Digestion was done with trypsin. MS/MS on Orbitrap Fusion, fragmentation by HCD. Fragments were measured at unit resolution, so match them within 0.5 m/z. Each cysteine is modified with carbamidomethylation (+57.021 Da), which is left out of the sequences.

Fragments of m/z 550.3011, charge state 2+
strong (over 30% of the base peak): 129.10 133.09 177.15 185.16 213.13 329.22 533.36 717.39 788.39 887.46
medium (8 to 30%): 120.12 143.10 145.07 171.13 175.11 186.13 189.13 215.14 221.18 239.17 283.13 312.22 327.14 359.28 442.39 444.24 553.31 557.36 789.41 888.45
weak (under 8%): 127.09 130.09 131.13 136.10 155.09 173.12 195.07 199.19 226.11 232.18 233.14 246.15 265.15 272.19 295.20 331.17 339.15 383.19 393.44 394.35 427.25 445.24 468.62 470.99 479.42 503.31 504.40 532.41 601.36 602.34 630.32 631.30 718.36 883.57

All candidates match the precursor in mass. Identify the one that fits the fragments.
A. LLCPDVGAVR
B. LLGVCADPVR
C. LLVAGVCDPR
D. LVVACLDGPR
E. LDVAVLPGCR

D

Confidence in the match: 0.99
What each peak is: {"175.11": "y1", "272.19": "y2", "329.22": "y3", "444.24": "y4", "557.36": "y5", "717.39": "y6", "359.28": "y6^2", "788.39": "y7", "887.46": "y8", "213.13": "b2", "312.22": "b3", "383.19": "b4", "427.25": "y4-NH3", "195.07": "b2-H2O", "185.16": "a2", "445.24": "y4+i", "718.36": "y6+i", "789.41": "y7+i", "888.45": "y8+i"}